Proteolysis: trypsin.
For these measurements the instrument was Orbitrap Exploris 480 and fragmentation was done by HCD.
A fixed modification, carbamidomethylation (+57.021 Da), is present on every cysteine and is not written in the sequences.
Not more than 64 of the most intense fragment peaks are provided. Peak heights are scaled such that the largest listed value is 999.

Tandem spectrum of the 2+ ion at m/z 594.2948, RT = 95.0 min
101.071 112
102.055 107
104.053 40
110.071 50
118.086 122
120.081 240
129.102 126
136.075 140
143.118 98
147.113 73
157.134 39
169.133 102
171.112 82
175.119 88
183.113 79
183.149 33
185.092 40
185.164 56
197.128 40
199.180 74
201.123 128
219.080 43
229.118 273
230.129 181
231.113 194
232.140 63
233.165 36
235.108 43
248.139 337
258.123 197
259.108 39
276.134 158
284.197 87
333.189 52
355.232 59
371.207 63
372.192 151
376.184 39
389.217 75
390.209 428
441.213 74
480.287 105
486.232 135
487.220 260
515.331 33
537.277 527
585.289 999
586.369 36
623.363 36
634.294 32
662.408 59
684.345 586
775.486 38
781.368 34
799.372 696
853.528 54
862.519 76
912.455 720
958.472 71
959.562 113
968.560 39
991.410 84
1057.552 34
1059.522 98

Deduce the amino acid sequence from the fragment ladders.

The neutral mass is 1186.575 Da for the 2+ precursor at m/z 594.2948.

The y ladder begins at 19.018 (water plus a proton) and is read from the C-terminus:
y1 175.119: +156.101 = R
y2 232.140: +57.021 = G
y3 333.189: +101.049 = T
y4 390.209: +57.020 = G
y5 537.277: +147.068 = F
y6 684.345: +147.068 = F
y7 799.372: +115.027 = D
y8 912.455: +113.083 = L/I
y9 1059.522: +147.067 = F
Step from the last y ion to MH+: 128.06 = Q

Reading from the N-terminal end, the b series starts at a proton (1.007):
b2 276.134: +275.127 = perhaps F + Q, or K + M(+15.99) (order unknown)
b3 389.217: +113.083 = L/I

The peptide QFLDFFGTGR is the match, with a theoretical mass of 1186.577 Da. Telling L from I takes more than these masses.

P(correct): 99%
Fragment matches: 175.119 -> y1, 232.140 -> y2, 333.189 -> y3, 390.209 -> y4, 537.277 -> y5, 684.345 -> y6, 799.372 -> y7, 912.455 -> y8, 1059.522 -> y9, 276.134 -> b2, 389.217 -> b3, 258.123 -> b2-H2O, 259.108 -> b2-NH3, 371.207 -> b3-H2O, 372.192 -> b3-NH3, 486.232 -> b4-H2O, 487.220 -> b4-NH3, 101.071 -> a1, 248.139 -> a2, 585.289 -> p-H2O(2+), 376.184 -> internal FLD, 120.081 -> imm. F
Probably mixed in: EVPSLFLINR/2 at m/z 594.34, with 229.118 -> b2, 515.331 -> y4, 775.486 -> y6, 862.519 -> y7, 959.562 -> y8